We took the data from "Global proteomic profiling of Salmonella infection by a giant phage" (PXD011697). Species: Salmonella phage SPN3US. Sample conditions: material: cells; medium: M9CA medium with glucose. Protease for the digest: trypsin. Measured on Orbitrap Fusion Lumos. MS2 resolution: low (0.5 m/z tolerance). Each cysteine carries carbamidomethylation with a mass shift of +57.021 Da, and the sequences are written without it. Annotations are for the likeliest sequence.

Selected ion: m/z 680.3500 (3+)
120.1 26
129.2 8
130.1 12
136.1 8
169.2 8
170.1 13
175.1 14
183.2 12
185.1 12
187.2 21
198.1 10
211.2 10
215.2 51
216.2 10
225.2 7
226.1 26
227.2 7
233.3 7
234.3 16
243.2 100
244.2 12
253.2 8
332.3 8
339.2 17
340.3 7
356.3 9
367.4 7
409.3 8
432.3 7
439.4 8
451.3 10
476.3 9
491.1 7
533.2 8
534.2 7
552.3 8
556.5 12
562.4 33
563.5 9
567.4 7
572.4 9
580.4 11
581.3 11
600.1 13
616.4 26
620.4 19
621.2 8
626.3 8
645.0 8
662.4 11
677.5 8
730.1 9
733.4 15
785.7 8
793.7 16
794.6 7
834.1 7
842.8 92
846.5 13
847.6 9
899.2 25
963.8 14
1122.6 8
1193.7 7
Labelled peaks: y(2) +SK at 234.3, y(5) +EEQ at 620.4, y(6) +L at 733.4, y(6)^2 at 367.4, y(7) +L at 846.5, y(13)^2 at 730.1, y(15)^2 +PQ at 842.8, y(16)^2 +L at 899.2, y(17)^2 +E at 963.8, b(2) +LE at 243.2, b(3) +L at 356.3, b(5) +PQ at 581.3, b(9)^2 at 533.2, b(10) +G at 1122.6, b(11) +A at 1193.7, y(1)-H2O at 129.2, y(1)-NH3 at 130.1, b(2)-H2O at 225.2, b(6)-NH3 at 677.5, b(12)-H2O^2 at 645.0, a(2) at 215.2, F immonium at 120.1, y(5) isotope at 621.2, y(7) isotope at 847.6
Possible sequences:
1. LELPQLSDFGALLEEQSK and a sodium ion in place of a proton (+21.982 Da), position not fixed by the fragments, probability 0.90
Observed mass: 2038.028 Da